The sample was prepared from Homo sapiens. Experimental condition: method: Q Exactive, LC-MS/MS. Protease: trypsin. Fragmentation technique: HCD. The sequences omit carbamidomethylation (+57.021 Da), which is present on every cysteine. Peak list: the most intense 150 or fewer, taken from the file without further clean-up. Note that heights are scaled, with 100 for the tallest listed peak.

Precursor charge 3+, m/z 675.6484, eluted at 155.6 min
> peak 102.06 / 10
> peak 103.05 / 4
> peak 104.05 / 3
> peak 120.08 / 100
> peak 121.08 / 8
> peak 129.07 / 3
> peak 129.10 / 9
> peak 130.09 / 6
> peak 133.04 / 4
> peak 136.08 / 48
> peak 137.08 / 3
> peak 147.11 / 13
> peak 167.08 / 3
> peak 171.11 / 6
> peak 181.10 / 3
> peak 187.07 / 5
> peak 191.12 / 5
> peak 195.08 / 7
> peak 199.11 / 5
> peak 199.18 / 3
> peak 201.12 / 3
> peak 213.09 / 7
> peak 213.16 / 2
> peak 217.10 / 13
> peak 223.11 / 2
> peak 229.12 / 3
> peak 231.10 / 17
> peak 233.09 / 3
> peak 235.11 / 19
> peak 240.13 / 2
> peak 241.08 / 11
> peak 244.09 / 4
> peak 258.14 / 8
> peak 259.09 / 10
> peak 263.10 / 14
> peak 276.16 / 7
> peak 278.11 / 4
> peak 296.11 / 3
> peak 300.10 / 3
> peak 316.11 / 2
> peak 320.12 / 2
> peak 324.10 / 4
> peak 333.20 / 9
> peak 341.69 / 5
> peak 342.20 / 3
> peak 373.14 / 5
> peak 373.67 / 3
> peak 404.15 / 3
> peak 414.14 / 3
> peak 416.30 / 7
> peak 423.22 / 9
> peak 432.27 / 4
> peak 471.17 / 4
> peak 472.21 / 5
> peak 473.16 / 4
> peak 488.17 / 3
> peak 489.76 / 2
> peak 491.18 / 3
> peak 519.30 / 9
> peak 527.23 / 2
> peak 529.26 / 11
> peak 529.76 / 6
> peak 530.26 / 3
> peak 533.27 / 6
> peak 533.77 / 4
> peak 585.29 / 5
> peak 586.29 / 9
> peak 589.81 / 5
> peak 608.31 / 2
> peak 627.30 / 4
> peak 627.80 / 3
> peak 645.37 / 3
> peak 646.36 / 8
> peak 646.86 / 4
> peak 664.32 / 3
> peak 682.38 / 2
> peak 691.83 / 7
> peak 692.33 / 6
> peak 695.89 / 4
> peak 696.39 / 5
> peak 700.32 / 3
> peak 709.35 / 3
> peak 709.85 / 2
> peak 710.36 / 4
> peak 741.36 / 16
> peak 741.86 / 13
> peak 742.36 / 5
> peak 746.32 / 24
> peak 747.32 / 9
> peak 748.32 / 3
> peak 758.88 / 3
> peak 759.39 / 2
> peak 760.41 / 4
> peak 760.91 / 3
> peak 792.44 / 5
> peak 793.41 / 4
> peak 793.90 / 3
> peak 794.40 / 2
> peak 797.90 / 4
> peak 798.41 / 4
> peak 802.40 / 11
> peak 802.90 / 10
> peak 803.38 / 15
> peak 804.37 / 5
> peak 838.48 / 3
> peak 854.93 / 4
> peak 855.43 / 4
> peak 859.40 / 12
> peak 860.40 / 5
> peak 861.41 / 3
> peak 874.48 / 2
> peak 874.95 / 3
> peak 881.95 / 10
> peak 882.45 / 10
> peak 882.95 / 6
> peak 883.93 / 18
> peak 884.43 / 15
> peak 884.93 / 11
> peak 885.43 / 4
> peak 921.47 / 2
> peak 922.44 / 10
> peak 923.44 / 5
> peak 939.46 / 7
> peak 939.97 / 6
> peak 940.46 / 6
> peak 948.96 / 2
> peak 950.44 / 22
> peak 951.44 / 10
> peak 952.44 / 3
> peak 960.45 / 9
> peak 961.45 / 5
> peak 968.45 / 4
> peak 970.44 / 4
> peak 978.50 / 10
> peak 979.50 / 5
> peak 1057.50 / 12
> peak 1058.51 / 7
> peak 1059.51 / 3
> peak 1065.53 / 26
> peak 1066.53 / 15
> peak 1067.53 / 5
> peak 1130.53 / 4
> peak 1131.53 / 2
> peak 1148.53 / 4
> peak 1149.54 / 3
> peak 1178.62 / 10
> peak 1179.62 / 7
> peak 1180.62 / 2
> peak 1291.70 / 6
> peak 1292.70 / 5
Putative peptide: EEYSVRGFPTICYFEK - highly likely
Theoretical neutral mass: 2023.9350 Da
Mass error: -5.7 ppm
Bonds covered: 12 of 15
Protein's organism: Homo sapiens
Neutral mass: 2023.923 Da
Stretches of unproven order: R6-F8
Explained peaks: 102.06 a1, 120.08 imm. F, 121.08 imm. F 13C, 129.10 y1-H2O, 130.09 y1-NH3, 133.04 imm. C(cam), 136.08 imm. Y, 137.08 imm. Y 13C, 147.11 y1, 171.11 internal PT-CO, 181.10 internal PT-H2O, 199.11 internal PT, 231.10 a2, 241.08 b2-H2O, 258.14 y2-H2O, 259.09 b2, 276.16 y2, 296.11 internal CY-CO, 324.10 internal CY, 404.15 b3-H2O, 423.22 y3, 471.17 internal CYF, 491.18 b4-H2O, 529.26 y8++, 529.76 y8++ 13C, 530.26 y8++ 13C2, 586.29 y4, 709.35 y11++, 709.85 y11++ 13C, 746.32 y5, 747.32 y5 13C, 758.88 y12++, 759.39 y12++ 13C, 802.40 y13++, 802.90 y13++ 13C, 859.40 y6, 860.40 y6 13C, 861.41 y6 13C2, 883.93 y14++, 884.43 y14++ 13C, 884.93 y14++ 13C2, 885.43 y14++ 13C3, 940.46 a8, 950.44 b8-H2O, 951.44 b8-H2O 13C, 952.44 b8-H2O 13C2, 960.45 y7, 961.45 y7 13C, 968.45 b8, 1057.50 y8, 1058.51 y8 13C, 1059.51 y8 13C2, 1148.53 b10-H2O, 1149.54 b10-H2O 13C